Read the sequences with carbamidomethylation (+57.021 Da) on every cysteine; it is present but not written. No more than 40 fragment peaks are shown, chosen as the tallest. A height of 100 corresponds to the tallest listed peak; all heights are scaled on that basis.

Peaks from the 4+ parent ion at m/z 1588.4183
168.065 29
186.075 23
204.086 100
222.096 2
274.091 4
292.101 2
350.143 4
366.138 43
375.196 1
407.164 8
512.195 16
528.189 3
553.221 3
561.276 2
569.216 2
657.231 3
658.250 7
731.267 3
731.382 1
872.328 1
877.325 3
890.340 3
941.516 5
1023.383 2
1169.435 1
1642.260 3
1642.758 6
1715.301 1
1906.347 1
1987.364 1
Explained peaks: -
Rank 1: unknown
Measured neutral mass: 6349.644 Da

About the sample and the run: Proteolysis was carried out with trypsin. Fragmentation | HCD.